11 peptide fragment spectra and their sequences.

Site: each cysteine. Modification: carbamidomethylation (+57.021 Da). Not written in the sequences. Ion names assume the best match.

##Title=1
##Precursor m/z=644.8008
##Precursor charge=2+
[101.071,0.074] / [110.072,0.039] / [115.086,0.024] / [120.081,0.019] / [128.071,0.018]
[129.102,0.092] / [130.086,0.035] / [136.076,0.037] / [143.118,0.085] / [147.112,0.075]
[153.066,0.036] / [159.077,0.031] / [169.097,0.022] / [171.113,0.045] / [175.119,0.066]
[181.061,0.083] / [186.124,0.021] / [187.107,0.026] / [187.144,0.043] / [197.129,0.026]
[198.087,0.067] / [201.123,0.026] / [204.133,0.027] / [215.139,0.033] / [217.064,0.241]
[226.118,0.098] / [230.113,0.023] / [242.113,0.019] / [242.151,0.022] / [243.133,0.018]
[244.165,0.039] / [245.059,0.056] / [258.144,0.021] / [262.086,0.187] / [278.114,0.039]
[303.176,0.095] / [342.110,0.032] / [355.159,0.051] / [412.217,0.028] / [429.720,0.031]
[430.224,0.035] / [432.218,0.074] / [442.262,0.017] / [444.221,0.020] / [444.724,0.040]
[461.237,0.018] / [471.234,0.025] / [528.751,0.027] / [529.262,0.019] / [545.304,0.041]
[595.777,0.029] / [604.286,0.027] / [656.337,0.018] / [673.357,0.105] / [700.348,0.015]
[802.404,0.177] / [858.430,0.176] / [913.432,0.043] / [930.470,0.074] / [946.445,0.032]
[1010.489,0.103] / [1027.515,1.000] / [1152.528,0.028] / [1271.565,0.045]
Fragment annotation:
m/z 101.071: imm. Q
m/z 175.119: y1
m/z 198.087: b2-CH4SO
m/z 215.139: int(LE-CO)
m/z 226.118: int(PQ)
m/z 242.151: int(QL)
m/z 243.133: int(LE)
m/z 245.059: b2-NH3
m/z 262.086: b2
m/z 303.176: y2
m/z 342.110: b3-NH3
m/z 355.159: int(PQE)
m/z 432.218: y3
m/z 545.304: y4
m/z 656.337: y5-NH3
m/z 673.357: y5
m/z 802.404: y6
m/z 913.432: y7-NH3
m/z 930.470: y7
m/z 1010.489: y8-NH3
m/z 1027.515: y8
Candidate peptides:
- M[Oxidation]NPQEQLEQR (confident, 99%)
Modifications: oxidation on M1
Molecular formula: C51H85N17O20S
Precursor error: -0.5 ppm
Share of listed intensity explained: 57%

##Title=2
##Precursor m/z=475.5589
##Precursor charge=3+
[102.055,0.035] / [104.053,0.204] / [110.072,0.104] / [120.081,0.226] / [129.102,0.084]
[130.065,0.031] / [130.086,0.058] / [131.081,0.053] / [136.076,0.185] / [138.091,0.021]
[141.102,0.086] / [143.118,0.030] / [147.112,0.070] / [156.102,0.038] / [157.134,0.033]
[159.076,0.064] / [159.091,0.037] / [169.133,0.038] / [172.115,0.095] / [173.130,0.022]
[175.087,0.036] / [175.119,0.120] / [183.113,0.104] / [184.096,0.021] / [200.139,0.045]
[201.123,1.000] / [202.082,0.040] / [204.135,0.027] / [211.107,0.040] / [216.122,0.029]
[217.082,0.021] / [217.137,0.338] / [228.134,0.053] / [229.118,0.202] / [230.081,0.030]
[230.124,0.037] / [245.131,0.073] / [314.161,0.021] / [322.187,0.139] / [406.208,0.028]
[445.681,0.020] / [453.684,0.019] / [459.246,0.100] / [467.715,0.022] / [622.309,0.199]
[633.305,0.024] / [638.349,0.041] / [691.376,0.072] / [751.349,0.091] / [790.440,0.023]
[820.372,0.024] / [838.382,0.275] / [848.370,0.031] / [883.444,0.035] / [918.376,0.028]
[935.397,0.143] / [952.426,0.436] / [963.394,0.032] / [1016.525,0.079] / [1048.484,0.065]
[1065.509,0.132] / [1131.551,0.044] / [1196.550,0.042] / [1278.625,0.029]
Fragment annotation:
m/z 102.055: imm. E
m/z 104.053: imm. M
m/z 110.072: imm. H
m/z 120.081: imm. F
m/z 136.076: imm. Y
m/z 175.119: y1
m/z 200.139: int(LN-CO)
m/z 201.123: a2
m/z 202.082: int(NS)
m/z 211.107: b2-H2O
m/z 217.082: int(SE)
m/z 217.137: int(LM-CO)
m/z 228.134: int(LN)
m/z 229.118: b2
m/z 230.124: y3++
m/z 245.131: int(LM)
m/z 322.187: y2
m/z 459.246: y3
m/z 467.715: y7-H2O++
m/z 622.309: y4
m/z 751.349: y5
m/z 820.372: y6-H2O
m/z 838.382: y6
m/z 935.397: y7-NH3
m/z 952.426: y7
m/z 1048.484: y8-NH3
m/z 1065.509: y8
m/z 1196.550: y9
Candidate peptides:
- DLMLNSEYHFR (confident, 99%)
Modifications: none
Molecular formula: C63H93N17O19S
Precursor error: -0.4 ppm
Share of listed intensity explained: 74%

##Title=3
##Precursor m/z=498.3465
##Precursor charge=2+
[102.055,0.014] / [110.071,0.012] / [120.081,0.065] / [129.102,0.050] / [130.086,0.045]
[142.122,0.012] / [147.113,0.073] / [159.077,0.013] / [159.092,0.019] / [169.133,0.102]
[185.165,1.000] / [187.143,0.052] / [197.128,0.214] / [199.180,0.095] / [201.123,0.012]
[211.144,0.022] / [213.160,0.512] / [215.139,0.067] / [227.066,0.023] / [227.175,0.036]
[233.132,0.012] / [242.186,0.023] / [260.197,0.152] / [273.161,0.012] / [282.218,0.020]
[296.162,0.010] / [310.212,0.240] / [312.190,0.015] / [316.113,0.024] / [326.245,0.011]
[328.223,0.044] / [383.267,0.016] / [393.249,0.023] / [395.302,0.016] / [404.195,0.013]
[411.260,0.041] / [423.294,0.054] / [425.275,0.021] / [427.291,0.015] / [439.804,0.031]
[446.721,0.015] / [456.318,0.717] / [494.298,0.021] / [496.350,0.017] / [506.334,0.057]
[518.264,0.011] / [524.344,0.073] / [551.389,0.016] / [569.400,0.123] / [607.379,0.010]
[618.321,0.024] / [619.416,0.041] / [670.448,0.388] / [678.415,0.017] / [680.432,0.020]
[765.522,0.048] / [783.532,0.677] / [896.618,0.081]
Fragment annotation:
m/z 129.102: y1-H2O
m/z 130.086: y1-NH3
m/z 147.113: y1
m/z 169.133: int(PV-CO)
m/z 185.165: a2
m/z 187.143: int(LT-CO)
m/z 197.128: int(PV)
m/z 199.180: int(LL-CO)
m/z 211.144: int(LP)
m/z 213.160: b2
m/z 215.139: int(LT)
m/z 227.175: int(LL)
m/z 242.186: y2-H2O
m/z 260.197: y2
m/z 310.212: int(LPV)
m/z 312.190: int(TLP)
m/z 326.245: b3
m/z 328.223: int(LLT)
m/z 383.267: y7-H2O++
m/z 411.260: int(TLPV)
m/z 423.294: int(LPVI)
m/z 425.275: int(LTLP)
m/z 427.291: b4
m/z 439.804: y8-H2O++
m/z 456.318: y4
m/z 569.400: y5
m/z 619.416: b6-H2O
m/z 670.448: y6
m/z 765.522: y7-H2O
m/z 783.532: y7
m/z 896.618: y8
Candidate peptides:
- VLLTLPVIK (confident, 99%)
Modifications: none
Molecular formula: C49H90N10O11
Precursor error: -0.6 ppm
Share of listed intensity explained: 90%

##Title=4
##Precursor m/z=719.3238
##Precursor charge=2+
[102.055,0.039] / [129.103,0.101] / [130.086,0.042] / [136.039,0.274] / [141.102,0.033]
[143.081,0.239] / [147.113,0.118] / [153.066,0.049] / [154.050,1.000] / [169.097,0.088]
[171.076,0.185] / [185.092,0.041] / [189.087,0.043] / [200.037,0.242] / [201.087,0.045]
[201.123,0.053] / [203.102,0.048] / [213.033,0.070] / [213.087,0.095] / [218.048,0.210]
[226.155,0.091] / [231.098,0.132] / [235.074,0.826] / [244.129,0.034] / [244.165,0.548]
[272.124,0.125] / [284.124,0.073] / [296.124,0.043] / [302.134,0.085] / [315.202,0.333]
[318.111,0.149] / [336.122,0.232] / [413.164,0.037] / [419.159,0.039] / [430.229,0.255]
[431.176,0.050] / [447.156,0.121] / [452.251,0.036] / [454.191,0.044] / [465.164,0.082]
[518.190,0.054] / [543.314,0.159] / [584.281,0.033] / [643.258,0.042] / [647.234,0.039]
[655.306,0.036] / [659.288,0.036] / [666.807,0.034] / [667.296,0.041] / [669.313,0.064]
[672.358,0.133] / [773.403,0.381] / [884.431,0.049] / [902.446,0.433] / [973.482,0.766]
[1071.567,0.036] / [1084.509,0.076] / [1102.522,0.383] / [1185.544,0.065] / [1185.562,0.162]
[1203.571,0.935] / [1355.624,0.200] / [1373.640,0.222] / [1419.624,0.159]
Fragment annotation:
m/z 102.055: imm. E
m/z 129.103: y1-H2O
m/z 130.086: y1-NH3
m/z 141.102: int(AP-CO)
m/z 147.113: y1
m/z 169.097: int(AP)
m/z 171.076: b2-CH4SO
m/z 201.087: int(EA)
m/z 203.102: int(TE-CO)
m/z 213.087: int(TE-H2O)
m/z 226.155: y2-H2O
m/z 231.098: int(TE)
m/z 235.074: b2
m/z 244.165: y2
m/z 272.124: b3-CH4SO
m/z 284.124: int(DAP)
m/z 302.134: int(TEA)
m/z 315.202: y3
m/z 318.111: b3-H2O
m/z 336.122: b3
m/z 430.229: y4
m/z 431.176: int(TEAE)
m/z 447.156: b4-H2O
m/z 465.164: b4
m/z 518.190: b5-H2O
m/z 543.314: y5
m/z 647.234: b6-H2O
m/z 666.807: y12-H2O++
m/z 667.296: y12-NH3++
m/z 672.358: y6
m/z 773.403: y7
m/z 884.431: y8-H2O
m/z 902.446: y8
m/z 973.482: y9
m/z 1084.509: y10-H2O
m/z 1102.522: y10
m/z 1185.562: y11-H2O
m/z 1203.571: y11
Candidate peptides:
- SM[Oxidation]TEAETEIDAPK (confident, 99%)
Modifications: oxidation on M2
Molecular formula: C58H96N14O26S
Precursor error: -0.7 ppm
Share of listed intensity explained: 69%

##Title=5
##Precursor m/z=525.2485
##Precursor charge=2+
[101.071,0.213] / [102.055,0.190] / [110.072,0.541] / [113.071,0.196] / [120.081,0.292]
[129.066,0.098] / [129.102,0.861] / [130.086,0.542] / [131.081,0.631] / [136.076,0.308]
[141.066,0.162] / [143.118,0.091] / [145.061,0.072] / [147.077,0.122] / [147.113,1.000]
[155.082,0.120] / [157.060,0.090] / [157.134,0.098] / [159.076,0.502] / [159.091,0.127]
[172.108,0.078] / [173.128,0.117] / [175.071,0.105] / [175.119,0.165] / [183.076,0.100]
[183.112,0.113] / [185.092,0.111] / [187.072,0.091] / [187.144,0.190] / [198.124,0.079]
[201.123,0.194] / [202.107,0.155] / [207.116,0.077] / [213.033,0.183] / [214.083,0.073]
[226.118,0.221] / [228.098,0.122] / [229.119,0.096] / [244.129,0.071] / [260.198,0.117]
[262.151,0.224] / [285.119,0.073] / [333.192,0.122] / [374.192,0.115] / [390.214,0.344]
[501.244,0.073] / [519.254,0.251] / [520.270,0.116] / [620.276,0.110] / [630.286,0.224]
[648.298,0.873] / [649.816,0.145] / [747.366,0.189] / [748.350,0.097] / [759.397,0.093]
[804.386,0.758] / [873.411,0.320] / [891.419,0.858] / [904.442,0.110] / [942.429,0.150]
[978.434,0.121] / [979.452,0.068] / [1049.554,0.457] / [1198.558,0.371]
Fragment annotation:
m/z 102.055: imm. E
m/z 129.102: y1-H2O
m/z 130.086: y1-NH3
m/z 131.081: a2
m/z 141.066: b2-H2O
m/z 145.061: int(SG)
m/z 147.077: int(SS-CO)
m/z 147.113: y1
m/z 157.060: int(SS-H2O)
m/z 159.076: b2
m/z 159.091: imm. W
m/z 175.071: int(SS)
m/z 187.072: int(EG)
m/z 201.123: int(VE-CO)
m/z 226.118: int(SGV-H2O)
m/z 228.098: b3-H2O
m/z 229.119: int(VE)
m/z 244.129: int(SGV)
m/z 285.119: b4-H2O
m/z 333.192: y2
m/z 390.214: y3
m/z 501.244: y4-H2O
m/z 519.254: y4
m/z 630.286: y5-H2O
m/z 648.298: y5
m/z 747.366: y6
m/z 804.386: y7
m/z 873.411: y8-H2O
m/z 891.419: y8
Candidate peptides:
- ASSGVEEGWK (confident, 99%)
Modifications: none
Molecular formula: C45H68N12O17
Precursor error: -0.1 ppm
Share of listed intensity explained: 62%

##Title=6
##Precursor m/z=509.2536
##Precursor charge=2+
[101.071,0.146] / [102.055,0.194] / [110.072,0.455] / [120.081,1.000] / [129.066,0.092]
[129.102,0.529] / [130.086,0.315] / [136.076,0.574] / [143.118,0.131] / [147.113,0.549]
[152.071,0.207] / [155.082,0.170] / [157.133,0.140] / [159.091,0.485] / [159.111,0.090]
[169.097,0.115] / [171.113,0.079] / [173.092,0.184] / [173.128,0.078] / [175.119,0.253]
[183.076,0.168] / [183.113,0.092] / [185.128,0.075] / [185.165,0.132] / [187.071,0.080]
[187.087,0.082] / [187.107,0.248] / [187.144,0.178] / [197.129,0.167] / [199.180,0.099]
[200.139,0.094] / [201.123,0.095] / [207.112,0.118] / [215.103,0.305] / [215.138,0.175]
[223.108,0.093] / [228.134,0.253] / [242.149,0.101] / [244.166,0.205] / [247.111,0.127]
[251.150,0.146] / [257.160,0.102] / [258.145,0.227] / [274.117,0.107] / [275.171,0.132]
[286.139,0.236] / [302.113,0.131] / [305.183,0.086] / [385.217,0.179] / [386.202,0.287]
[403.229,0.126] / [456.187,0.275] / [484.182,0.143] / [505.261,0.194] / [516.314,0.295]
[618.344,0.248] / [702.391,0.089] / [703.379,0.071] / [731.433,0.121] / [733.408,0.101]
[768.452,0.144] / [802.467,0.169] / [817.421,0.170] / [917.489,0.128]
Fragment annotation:
m/z 101.071: imm. Q
m/z 102.055: a1
m/z 129.102: y1-H2O
m/z 130.086: y1-NH3
m/z 147.113: y1
m/z 159.091: imm. W
m/z 173.092: a2
m/z 183.076: b2-H2O
m/z 257.160: y2-H2O
m/z 258.145: y2-NH3
m/z 275.171: y2
m/z 385.217: y3-H2O
m/z 386.202: y3-NH3
m/z 403.229: y3
m/z 484.182: b4-H2O
m/z 516.314: y4
m/z 702.391: y5
m/z 817.421: y6
Candidate peptides:
- EADWIQQK (confident, 99%)
Modifications: none
Molecular formula: C45H68N12O15
Precursor error: -0.1 ppm
Share of listed intensity explained: 34%

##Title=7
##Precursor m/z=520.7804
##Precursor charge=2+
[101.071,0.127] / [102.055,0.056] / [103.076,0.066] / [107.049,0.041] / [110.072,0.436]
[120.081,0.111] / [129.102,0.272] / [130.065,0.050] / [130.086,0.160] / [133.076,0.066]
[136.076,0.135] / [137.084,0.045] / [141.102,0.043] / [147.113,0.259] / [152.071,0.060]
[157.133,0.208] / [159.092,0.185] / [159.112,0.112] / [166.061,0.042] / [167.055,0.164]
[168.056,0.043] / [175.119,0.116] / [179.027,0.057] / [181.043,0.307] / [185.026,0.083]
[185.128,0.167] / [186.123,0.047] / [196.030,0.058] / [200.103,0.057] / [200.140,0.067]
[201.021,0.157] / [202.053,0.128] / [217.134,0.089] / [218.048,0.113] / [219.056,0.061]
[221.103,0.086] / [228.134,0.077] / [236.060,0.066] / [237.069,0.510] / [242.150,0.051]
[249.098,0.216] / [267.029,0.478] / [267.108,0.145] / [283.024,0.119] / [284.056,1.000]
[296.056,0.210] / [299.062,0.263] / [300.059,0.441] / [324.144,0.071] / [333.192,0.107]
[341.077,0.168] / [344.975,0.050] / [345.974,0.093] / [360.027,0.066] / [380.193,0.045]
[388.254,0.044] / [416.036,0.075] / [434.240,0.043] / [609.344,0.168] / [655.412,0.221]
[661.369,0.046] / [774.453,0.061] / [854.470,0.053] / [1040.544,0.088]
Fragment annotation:
m/z 102.055: a1
m/z 110.072: imm. H
m/z 129.102: y1-H2O
m/z 130.086: y1-NH3
m/z 147.113: y1
m/z 159.092: imm. W
m/z 249.098: b2-H2O
m/z 267.108: b2
m/z 333.192: y2
m/z 380.193: b3
m/z 434.240: y3
m/z 661.369: y5
m/z 774.453: y6
Candidate peptides:
- EHINITWK (confident, 99%)
Modifications: none
Molecular formula: C48H73N13O13
Precursor error: +1.1 ppm
Share of listed intensity explained: 22%

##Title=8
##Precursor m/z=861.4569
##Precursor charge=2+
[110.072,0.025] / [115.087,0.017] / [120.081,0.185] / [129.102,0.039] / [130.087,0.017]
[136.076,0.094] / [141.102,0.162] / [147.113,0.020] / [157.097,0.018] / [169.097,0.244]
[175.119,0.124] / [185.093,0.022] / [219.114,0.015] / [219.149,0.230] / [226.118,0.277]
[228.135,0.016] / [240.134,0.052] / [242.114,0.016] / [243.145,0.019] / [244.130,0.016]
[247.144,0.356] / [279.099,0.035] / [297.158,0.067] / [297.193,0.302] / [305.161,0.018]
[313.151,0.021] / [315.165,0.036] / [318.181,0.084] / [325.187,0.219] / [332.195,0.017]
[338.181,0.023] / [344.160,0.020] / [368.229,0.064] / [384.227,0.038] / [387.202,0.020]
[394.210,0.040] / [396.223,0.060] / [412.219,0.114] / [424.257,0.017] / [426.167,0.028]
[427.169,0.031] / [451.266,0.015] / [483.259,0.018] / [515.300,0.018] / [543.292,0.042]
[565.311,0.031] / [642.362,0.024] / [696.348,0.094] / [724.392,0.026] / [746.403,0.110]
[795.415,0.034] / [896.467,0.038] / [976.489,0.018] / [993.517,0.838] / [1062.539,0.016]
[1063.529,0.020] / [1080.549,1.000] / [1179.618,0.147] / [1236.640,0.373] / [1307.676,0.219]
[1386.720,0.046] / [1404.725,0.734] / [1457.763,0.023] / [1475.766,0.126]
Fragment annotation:
m/z 120.081: imm. F
m/z 129.102: int(GV-CO)
m/z 136.076: imm. Y
m/z 141.102: int(AP-CO)
m/z 157.097: int(GV)
m/z 169.097: int(AP)
m/z 175.119: y1
m/z 185.093: int(SP)
m/z 219.114: int(FA)
m/z 219.149: a2
m/z 226.118: int(PAG)
m/z 228.135: int(NL)
m/z 240.134: int(APA)
m/z 244.130: int(GVS)
m/z 247.144: b2
m/z 297.158: int(APAG)
m/z 315.165: int(AGVS)
m/z 318.181: b3
m/z 325.187: int(PAGV)
m/z 338.181: y2
m/z 387.202: int(FAPA)
m/z 412.219: int(PAGVS)
m/z 451.266: y3
m/z 515.300: a6
m/z 543.292: b6
m/z 565.311: y4
m/z 642.362: b7
m/z 696.348: y5
m/z 795.415: y6
m/z 896.467: y7
m/z 976.489: y8-NH3
m/z 993.517: y8
m/z 1062.539: y9-H2O
m/z 1063.529: y9-NH3
m/z 1080.549: y9
m/z 1179.618: y10
m/z 1236.640: y11
m/z 1307.676: y12
m/z 1386.720: y13-H2O
m/z 1404.725: y13
m/z 1457.763: y14-H2O
m/z 1475.766: y14
Candidate peptides:
- VFAPAGVSPTVMNLYR (confident, 99%)
Modifications: none
Molecular formula: C79H124N20O21S
Precursor error: +1.3 ppm
Share of listed intensity explained: 87%

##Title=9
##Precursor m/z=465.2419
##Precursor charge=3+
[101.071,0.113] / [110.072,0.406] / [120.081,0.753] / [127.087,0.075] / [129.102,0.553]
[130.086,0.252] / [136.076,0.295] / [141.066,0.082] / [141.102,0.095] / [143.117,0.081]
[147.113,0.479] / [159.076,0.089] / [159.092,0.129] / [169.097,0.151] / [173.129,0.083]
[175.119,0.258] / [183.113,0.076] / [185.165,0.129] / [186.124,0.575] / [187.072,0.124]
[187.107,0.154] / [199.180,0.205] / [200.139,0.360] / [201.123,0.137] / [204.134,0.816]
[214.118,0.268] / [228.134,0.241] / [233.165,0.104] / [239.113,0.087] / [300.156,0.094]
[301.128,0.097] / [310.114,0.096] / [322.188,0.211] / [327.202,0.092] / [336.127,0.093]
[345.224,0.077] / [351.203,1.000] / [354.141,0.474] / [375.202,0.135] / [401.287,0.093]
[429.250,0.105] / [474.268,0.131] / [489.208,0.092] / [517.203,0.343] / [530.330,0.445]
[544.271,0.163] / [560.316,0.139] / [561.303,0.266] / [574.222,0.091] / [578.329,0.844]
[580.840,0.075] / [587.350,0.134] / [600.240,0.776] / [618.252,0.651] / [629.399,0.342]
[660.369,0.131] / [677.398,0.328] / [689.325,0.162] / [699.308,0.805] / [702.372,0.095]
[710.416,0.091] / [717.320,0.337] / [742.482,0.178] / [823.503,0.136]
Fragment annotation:
m/z 110.072: imm. H
m/z 120.081: imm. F
m/z 129.102: y1-H2O
m/z 130.086: y1-NH3
m/z 136.076: imm. Y
m/z 147.113: y1
m/z 173.129: int(TV-CO)
m/z 183.113: int(TV-H2O)
m/z 186.124: y2-H2O
m/z 187.107: y2-NH3
m/z 200.139: int(NL-CO)
m/z 201.123: int(TV)
m/z 204.134: y2
m/z 214.118: int(VN)
m/z 228.134: int(NL)
m/z 239.113: int(TH)
m/z 301.128: int(HY)
m/z 327.202: int(VNL)
m/z 336.127: b3-H2O
m/z 351.203: y3
m/z 354.141: b3
m/z 375.202: int(NLF)
m/z 474.268: int(VNLF)
m/z 489.208: a4
m/z 517.203: b4
m/z 561.303: y5-NH3
m/z 578.329: y5
m/z 600.240: b5-H2O
m/z 618.252: b5
m/z 660.369: y6-NH3
m/z 677.398: y6
m/z 689.325: a6
m/z 699.308: b6-H2O
m/z 717.320: b6
Candidate peptides:
- DTHYTVVNLFGK (confident, 99%)
Modifications: none
Molecular formula: C64H96N16O19
Precursor error: +0.1 ppm
Share of listed intensity explained: 75%

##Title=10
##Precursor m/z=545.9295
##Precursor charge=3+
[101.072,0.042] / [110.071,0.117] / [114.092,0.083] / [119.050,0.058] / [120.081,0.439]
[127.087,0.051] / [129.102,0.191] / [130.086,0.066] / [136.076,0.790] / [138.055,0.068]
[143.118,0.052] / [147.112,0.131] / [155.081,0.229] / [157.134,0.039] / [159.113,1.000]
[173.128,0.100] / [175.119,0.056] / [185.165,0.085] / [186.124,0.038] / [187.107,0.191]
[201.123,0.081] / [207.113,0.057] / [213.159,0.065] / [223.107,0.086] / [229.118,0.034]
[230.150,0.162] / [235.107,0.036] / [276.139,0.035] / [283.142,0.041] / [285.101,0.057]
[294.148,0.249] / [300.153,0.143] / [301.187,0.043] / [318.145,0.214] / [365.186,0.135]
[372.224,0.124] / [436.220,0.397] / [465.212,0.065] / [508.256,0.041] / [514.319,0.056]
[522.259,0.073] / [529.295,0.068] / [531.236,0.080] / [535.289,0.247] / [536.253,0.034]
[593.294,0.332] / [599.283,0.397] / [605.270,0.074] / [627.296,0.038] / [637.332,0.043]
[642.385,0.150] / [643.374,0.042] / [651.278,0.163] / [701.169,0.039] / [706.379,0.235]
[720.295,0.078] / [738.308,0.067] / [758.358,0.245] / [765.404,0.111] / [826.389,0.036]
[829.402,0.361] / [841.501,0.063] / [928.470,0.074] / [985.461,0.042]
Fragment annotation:
m/z 120.081: imm. F
m/z 127.087: int(PG-CO)
m/z 129.102: y1-H2O
m/z 130.086: y1-NH3
m/z 136.076: imm. Y
m/z 147.112: y1
m/z 155.081: int(PG)
m/z 159.113: a2
m/z 173.128: int(SL-CO)
m/z 187.107: b2
m/z 201.123: int(SL)
m/z 207.113: int(YA-CO)
m/z 230.150: y2-CH4SO
m/z 235.107: int(YA)
m/z 276.139: y2-H2O
m/z 294.148: y2
m/z 301.187: y3-CH4SO
m/z 318.145: int(PGY)
m/z 365.186: y3
m/z 372.224: y4-CH4SO
m/z 436.220: y4
m/z 465.212: int(PGYF)
m/z 535.289: y5-CH4SO
m/z 599.283: y5
m/z 651.278: int(PGYFAD)
m/z 985.461: y9
Candidate peptides:
- SVPGYFADSLYAAM[Oxidation]K (confident, 99%)
Modifications: oxidation on M14
Molecular formula: C75H110N16O23S
Precursor error: +1.0 ppm
Share of listed intensity explained: 62%

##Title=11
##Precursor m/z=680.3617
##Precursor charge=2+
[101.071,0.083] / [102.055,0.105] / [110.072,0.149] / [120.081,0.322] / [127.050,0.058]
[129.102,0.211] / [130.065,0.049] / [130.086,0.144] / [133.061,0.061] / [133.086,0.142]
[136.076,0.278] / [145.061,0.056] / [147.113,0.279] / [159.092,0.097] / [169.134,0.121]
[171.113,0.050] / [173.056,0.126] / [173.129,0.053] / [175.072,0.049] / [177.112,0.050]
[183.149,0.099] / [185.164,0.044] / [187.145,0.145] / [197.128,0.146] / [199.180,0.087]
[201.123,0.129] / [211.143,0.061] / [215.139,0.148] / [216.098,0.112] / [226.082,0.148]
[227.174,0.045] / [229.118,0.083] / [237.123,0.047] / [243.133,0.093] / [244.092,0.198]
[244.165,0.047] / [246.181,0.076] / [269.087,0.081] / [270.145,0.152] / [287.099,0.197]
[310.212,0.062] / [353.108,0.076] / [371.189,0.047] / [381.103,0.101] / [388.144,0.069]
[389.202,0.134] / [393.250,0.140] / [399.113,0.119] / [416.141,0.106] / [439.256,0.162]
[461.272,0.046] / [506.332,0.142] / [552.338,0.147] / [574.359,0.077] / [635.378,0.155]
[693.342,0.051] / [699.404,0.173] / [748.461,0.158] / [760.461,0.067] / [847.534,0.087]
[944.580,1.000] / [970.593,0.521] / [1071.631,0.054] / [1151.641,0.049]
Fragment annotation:
m/z 102.055: imm. E
m/z 120.081: imm. F
m/z 129.102: y1-H2O
m/z 130.086: y1-NH3
m/z 145.061: a2
m/z 147.113: y1
m/z 173.056: b2
m/z 246.181: y2
m/z 269.087: b3-H2O
m/z 287.099: b3
m/z 310.212: int(PVI)
m/z 388.144: a4
m/z 393.250: y3
m/z 399.113: b4-NH3
m/z 416.141: b4
m/z 439.256: int(EPVI)
m/z 506.332: y4
m/z 552.338: int(PVIEL)
m/z 635.378: y5
m/z 699.404: int(PVIELF)
m/z 748.461: y6
m/z 847.534: y7
m/z 944.580: y8
Candidate peptides:
- GDNEPVIELFVK (confident, 99%)
Modifications: none
Molecular formula: C62H98N14O20
Precursor error: +0.5 ppm
Share of listed intensity explained: 49%

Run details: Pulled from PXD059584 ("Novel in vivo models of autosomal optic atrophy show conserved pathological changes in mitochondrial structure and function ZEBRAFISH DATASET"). Biological source: Danio rerio. Protein cleavage by trypsin. Instrument: Q Exactive. The peak lists were processed by MaxQuant, which moves fragments of known charge to their 1+ m/z.